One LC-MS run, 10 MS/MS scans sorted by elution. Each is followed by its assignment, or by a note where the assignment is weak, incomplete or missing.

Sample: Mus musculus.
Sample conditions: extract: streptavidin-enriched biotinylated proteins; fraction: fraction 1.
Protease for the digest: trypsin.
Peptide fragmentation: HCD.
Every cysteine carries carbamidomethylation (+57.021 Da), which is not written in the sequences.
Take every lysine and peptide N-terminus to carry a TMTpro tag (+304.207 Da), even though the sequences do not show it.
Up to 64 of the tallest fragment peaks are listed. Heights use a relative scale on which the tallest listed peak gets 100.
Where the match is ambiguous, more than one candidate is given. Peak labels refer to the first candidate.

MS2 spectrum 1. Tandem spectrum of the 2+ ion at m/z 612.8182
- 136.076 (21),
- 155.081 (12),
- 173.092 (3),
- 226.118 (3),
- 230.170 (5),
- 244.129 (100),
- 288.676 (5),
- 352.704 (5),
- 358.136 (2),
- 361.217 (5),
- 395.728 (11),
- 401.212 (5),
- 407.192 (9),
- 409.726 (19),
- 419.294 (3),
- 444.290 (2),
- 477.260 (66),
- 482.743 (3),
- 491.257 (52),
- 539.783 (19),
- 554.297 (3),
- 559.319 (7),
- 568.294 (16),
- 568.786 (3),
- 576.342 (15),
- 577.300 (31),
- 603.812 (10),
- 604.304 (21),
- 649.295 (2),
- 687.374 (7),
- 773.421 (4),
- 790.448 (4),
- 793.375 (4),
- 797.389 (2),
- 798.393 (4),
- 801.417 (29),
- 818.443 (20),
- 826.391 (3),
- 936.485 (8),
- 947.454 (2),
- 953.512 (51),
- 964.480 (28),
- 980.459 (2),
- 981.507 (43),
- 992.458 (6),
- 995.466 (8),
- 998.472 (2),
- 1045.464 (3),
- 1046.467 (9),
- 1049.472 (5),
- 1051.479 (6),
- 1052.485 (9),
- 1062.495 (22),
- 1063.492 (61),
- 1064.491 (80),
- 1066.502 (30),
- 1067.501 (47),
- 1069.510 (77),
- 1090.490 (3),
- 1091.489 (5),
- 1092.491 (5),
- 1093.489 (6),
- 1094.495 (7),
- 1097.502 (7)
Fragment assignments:
244.129  y3
491.257  b5++
953.512  a5
981.507  b5
801.417  b4-NH3
964.480  b5-NH3
604.304  precursor-NH3++
136.076  imm(Y)
818.443  b4
409.726  b4++
539.783  b6++
568.294  b7++
576.342  b2
603.812  precursor-H2O++
407.192  y4
687.374  b3-NH3
559.319  b2-NH3
401.212  b4-NH3++
790.448  a4
482.743  b5-NH3++
226.118  y3-H2O
358.136  int DQN
649.295  y6
Call: RDQNYPGA
Match confidence: secure, 98%
Other contenders: n/a
Monoisotopic mass: 1223.6219 Da | Explained intensity: 46% | From protein: Protease 1 (P15636)

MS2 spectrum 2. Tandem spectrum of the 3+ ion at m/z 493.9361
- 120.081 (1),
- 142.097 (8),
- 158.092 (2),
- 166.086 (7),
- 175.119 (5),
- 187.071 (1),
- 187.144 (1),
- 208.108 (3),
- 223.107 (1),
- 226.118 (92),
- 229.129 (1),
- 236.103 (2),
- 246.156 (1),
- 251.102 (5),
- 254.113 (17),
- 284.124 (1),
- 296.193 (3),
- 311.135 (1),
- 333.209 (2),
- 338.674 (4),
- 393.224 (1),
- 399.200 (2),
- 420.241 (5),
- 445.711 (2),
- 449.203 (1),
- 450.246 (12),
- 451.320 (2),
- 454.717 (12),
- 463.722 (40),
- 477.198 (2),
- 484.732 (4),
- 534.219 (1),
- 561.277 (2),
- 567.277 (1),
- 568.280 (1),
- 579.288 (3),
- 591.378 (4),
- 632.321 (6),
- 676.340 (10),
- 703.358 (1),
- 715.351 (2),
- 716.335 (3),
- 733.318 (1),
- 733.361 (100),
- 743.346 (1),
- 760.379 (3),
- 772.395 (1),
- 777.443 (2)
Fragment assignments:
632.321  b3
420.241  b1
591.378  y3
296.193  y3++
760.379  b5
451.320  y1
777.443  y5
703.358  b4
Call: DPDAGEGT(-18.01)K
Match confidence: uncertain, 40%
Other contenders: n/a

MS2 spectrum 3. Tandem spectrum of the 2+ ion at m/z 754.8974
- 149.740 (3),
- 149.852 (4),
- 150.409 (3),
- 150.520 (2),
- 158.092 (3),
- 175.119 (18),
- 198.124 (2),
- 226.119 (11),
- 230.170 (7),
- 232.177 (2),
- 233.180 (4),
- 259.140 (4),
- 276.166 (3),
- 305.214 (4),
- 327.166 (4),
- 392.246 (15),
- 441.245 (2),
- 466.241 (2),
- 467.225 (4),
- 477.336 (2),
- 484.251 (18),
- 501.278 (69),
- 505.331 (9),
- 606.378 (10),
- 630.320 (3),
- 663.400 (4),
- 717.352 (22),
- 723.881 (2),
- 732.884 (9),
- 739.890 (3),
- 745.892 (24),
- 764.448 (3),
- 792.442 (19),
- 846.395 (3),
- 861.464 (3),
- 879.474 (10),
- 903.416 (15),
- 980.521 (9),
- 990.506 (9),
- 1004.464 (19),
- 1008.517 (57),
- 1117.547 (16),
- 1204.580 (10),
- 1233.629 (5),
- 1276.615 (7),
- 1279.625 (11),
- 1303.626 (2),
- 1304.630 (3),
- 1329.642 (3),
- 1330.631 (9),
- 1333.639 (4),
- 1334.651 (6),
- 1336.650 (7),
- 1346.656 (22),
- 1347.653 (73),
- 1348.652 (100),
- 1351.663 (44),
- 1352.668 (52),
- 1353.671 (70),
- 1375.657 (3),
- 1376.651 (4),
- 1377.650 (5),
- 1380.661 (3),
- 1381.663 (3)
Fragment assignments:
501.278  y4
1008.517  b7
745.892  precursor-H2O++
717.352  y6
792.442  b5
1004.464  y9
175.119  y1
484.251  y4-NH3
1117.547  y10
392.246  b1
903.416  y8
226.119  int PQ
606.378  b3
879.474  b6
505.331  b2
990.506  b7-H2O
980.521  a7
1233.629  b9
305.214  tag ion
663.400  b4
259.140  y2-NH3
327.166  int PQT
276.166  y2
158.092  y1-NH3
630.320  y5
764.448  a5
846.395  y7
861.464  b6-H2O
198.124  int PQ-CO
477.336  a2
Call: SLTGESEPQTR
Match confidence: secure, 99%
Other contenders: n/a
Monoisotopic mass: 1507.7803 Da | Explained intensity: 45%

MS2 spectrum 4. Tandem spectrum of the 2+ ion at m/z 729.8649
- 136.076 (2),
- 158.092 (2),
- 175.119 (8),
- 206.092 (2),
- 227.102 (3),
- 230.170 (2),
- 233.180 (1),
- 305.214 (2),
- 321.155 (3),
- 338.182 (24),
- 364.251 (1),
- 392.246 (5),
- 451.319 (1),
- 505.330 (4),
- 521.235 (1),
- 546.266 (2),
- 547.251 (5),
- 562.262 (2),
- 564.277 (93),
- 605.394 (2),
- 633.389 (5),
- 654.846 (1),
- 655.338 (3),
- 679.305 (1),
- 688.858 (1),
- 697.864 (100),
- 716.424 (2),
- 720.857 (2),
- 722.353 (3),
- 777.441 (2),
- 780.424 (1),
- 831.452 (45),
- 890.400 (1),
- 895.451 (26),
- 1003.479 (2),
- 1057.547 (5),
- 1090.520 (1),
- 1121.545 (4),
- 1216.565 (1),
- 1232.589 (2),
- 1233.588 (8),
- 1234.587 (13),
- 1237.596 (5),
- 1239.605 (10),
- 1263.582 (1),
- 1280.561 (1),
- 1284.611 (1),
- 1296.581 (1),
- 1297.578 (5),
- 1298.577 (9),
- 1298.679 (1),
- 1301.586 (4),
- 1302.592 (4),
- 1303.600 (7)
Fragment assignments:
697.864  precursor-CH4SO++
564.277  y4
831.452  b5-CH4SO
895.451  b5
338.182  y2
175.119  y1
633.389  b3
392.246  b1
1057.547  b7-CH4SO
547.251  y4-NH3
505.330  b2
1121.545  b7
321.155  y2-NH3
227.102  int PE
136.076  imm(Y)
605.394  a3
720.857  precursor-H2O++
158.092  y1-NH3
305.214  tag ion
546.266  y4-H2O
1003.479  y8-CH4SO
716.424  b4-CH4SO
679.305  y5
780.424  b4
890.400  y7-CH4SO
1284.611  b8
364.251  a1
Call: SLQM(+15.99)DPEYR
Match confidence: secure, 99%
Other contenders: n/a
Monoisotopic mass: 1457.7145 Da | Explained intensity: 79% | From protein: Vesicle-fusing ATPase (Nsf, P46460)

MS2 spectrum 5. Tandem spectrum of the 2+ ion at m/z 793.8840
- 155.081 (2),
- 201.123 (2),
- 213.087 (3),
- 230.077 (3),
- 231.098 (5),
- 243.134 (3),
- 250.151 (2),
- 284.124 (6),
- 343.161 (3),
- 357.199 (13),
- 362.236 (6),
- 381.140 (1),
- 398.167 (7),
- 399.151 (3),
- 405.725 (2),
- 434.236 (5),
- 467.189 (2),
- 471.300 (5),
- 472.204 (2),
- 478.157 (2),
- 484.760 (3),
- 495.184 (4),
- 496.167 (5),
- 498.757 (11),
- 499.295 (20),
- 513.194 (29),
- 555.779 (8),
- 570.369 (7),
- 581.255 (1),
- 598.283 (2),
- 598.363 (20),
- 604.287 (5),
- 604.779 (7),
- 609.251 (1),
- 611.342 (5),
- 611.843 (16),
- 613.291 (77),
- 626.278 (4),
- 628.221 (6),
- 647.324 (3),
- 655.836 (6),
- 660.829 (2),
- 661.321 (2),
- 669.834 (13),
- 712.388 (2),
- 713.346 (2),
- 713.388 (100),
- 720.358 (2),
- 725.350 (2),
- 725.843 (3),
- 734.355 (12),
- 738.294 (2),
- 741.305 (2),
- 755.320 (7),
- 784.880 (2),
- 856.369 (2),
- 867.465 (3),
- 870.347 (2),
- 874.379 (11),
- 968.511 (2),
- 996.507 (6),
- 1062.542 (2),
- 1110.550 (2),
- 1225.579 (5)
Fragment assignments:
713.388  b4
613.291  b9++
513.194  int PGEND
598.363  b3
499.295  b2
669.834  b10++
734.355  b11++
498.757  b7++
874.379  y8
555.779  b8++
570.369  a3
398.167  int PGEN
604.779  b9-NH3++
996.507  b7
284.124  int PGE
362.236  b1
604.287  b9-H2O++
471.300  a2
231.098  y2-H2O
434.236  b6++
1225.579  b9
626.278  int PGENDL
213.087  int DP
343.161  int NDL
230.077  int ND
399.151  int DPGE
725.843  b11-NH3++
243.134  int LE
867.465  b6
155.081  int PG
661.321  b10-NH3++
725.350  b11-H2O++
660.829  b10-H2O++
856.369  y8-H2O
784.880  precursor-H2O++
1110.550  b8
472.204  int ENDL
968.511  a7
Call: GHVDPGENDLET
Match confidence: secure, 99%
Other contenders: n/a
Monoisotopic mass: 1585.7545 Da | Explained intensity: 81% | From protein: Bis(5'-nucleosyl)-tetraphosphatase [asymmetrical] (Nudt2, P56380)

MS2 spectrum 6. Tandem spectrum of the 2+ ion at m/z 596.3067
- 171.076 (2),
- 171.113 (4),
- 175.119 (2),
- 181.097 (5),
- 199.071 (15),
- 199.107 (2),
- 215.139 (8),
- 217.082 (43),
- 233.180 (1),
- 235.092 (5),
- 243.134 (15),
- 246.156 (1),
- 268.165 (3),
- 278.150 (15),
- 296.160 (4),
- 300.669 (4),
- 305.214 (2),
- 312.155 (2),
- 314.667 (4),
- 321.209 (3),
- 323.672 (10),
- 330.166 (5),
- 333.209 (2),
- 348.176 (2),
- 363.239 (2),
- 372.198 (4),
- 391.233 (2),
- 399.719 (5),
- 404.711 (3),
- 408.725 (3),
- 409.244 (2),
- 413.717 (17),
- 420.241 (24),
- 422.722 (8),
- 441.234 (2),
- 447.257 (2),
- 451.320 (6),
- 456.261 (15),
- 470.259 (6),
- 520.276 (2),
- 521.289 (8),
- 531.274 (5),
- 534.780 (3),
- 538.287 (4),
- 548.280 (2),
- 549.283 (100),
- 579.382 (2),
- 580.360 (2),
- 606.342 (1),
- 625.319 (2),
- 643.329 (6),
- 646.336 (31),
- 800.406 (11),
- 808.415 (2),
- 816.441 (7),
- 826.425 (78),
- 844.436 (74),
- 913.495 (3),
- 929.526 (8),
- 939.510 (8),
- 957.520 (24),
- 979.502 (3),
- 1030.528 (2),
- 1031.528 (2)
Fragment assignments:
549.283  b2
826.425  b5-H2O
844.436  b5
217.082  y2-H2O
646.336  b3
420.241  b1
957.520  b6
278.150  int PPT-H2O
243.134  int LE
939.510  b6-H2O
215.139  int TL
521.289  a2
929.526  a6
816.441  a5
643.329  y6
181.097  int PT-H2O
235.092  y2
330.166  y3-H2O
531.274  b2-H2O
538.287  int PPTLE
296.160  int PPT
171.113  int PT-CO
199.107  int PT
625.319  y6-H2O
305.214  tag ion
441.234  int PTLE
348.176  y3
409.244  int PPTL
Call: DEPPTLES
Match confidence: probable, 95%
Other contenders: n/a
Monoisotopic mass: 1190.5991 Da | Explained intensity: 76% | From protein: Ryanodine receptor 3 (Ryr3, A2AGL3)

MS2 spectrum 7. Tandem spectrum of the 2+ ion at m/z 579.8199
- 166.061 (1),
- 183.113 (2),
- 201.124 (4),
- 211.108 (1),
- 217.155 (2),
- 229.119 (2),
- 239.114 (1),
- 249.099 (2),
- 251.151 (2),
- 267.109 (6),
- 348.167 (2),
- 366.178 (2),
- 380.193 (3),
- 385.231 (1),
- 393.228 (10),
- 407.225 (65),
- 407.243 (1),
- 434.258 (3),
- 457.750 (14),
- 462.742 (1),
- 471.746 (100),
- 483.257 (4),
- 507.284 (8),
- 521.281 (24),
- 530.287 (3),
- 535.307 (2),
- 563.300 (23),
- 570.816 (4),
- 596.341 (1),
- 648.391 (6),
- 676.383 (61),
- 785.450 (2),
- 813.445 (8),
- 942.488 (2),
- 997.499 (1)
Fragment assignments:
471.746  b5++
407.225  b4++
676.383  b3
521.281  b6++
563.300  b2
813.445  b4
648.391  a3
267.109  int HE
570.816  precursor-H2O++
201.124  int EV-CO
483.257  y4
434.258  b1
380.193  int EIH
785.450  a4
942.488  b5
229.119  int EV
249.099  int HE-H2O
251.151  int IH
217.155  y2
366.178  int HEV
535.307  a2
348.167  int HEV-H2O
239.114  int HE-CO
596.341  y5
462.742  b5-H2O++
211.108  int EV-H2O
Call: EEIHEVV
Match confidence: secure, 99%
Other contenders: n/a
Monoisotopic mass: 1157.6253 Da | Explained intensity: 89% | From protein: Receptor-type tyrosine-protein phosphatase zeta (Ptprz1, B9EKR1)

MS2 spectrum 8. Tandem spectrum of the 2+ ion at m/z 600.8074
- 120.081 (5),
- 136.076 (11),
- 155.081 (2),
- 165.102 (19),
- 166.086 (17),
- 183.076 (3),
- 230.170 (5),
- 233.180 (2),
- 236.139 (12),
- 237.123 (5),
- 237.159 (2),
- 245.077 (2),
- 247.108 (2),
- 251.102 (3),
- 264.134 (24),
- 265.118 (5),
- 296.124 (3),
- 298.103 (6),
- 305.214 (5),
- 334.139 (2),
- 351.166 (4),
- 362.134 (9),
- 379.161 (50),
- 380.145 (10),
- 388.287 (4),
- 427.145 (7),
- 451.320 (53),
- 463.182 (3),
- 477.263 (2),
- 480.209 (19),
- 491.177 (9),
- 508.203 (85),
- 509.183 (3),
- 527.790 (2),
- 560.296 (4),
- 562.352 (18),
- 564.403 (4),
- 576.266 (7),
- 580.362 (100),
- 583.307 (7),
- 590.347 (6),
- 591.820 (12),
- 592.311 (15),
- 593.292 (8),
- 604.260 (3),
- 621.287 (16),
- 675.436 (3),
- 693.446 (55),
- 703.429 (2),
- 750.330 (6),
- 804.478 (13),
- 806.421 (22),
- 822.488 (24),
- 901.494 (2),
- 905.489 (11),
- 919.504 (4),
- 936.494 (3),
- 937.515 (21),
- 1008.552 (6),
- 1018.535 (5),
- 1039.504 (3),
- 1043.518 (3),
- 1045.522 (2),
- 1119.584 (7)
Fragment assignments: nothing assigned
Call: no confident match

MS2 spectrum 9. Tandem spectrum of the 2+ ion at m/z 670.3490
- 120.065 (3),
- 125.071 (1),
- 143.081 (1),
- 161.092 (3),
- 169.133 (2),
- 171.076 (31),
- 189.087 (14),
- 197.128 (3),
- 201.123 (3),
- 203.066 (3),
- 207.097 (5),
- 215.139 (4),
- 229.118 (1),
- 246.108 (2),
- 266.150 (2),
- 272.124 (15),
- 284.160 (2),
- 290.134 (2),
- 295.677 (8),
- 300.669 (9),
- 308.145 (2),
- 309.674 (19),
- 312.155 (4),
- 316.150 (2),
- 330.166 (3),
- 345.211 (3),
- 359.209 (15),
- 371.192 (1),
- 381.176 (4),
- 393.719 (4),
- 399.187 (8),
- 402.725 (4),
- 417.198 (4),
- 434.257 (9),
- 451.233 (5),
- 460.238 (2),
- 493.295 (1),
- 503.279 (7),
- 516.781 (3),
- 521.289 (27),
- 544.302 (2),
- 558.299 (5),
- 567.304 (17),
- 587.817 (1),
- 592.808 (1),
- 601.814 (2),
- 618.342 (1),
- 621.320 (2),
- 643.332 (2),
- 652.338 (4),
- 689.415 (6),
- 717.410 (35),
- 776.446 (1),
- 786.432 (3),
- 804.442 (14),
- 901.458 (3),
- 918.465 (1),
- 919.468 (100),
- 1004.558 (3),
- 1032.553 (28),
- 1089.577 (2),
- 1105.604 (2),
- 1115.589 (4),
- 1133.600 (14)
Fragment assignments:
919.468  b6
717.410  b4
1032.553  b7
521.289  b2
189.087  y2-H2O
804.442  b5
1133.600  b8
434.257  b1
399.187  int PVSD
503.279  b2-H2O
689.415  a4
207.097  y2
417.198  int SDLT
1115.589  b8-H2O
215.139  int LT
312.155  int DLT-H2O
201.123  int DL-CO
120.065  y1
330.166  int DLT
1004.558  a7
786.432  b5-H2O
203.066  int SD
197.128  int PV
901.458  b6-H2O
284.160  int SPV
316.150  int SDL
308.145  y3
266.150  int SPV-H2O
169.133  int PV-CO
1105.604  a8
290.134  y3-H2O
776.446  a5
229.118  int DL
618.342  b3
371.192  int SPVS
493.295  a2
Call: ESPVSDLTST
Match confidence: secure, 99%
Other contenders: n/a
Monoisotopic mass: 1338.6839 Da | Explained intensity: 66% | From protein: Microtubule-associated protein 1B (Map1b, P14873)

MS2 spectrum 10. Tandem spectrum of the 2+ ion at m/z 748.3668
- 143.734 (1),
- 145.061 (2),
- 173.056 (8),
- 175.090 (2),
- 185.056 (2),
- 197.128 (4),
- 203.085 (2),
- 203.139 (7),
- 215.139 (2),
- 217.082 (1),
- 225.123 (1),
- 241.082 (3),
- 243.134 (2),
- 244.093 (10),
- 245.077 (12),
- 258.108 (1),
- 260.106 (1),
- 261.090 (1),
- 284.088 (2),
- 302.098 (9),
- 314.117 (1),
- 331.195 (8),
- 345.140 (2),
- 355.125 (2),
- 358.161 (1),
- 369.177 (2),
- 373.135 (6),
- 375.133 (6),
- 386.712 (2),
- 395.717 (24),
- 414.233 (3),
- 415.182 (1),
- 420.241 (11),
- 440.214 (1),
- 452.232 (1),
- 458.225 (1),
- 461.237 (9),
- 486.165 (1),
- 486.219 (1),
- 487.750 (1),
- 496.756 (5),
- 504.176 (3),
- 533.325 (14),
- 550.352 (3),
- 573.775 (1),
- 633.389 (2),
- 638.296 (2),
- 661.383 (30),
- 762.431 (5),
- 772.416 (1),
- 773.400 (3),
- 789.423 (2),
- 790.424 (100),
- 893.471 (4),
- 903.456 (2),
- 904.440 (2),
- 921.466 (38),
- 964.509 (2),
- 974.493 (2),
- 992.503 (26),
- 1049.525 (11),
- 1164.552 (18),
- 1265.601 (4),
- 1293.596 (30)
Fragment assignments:
790.424  b4
921.466  b5
661.383  b3
1293.596  b9
992.503  b6
1164.552  b8
533.325  b2
245.077  int DE
420.241  b1
1049.525  b7
244.093  int AGD
302.098  int GDE
173.056  int GD
203.139  y2
373.135  int AGDE
375.133  int MAGD
762.431  a4
893.471  a5
1265.601  a9
773.400  b4-NH3
145.061  int GD-CO
203.085  int MA
284.088  int GDE-H2O
904.440  b5-NH3
215.139  int EI-CO
633.389  a3
903.456  b5-H2O
964.509  a6
243.134  int EI
974.493  b6-H2O
175.090  int MA-CO
258.108  int QE
415.182  int GDEI
772.416  b4-H2O
217.082  int DE-CO
486.219  y5-H2O
225.123  int EI-H2O
260.106  int MAG
358.161  int DEI
261.090  int EM
Call: DLQEMAGDEIA
Match confidence: secure, 99%
Other contenders: n/a
Monoisotopic mass: 1494.7197 Da | Explained intensity: 82% | From protein: Small ribosomal subunit protein uS14m (Mrps14, Q9CR88)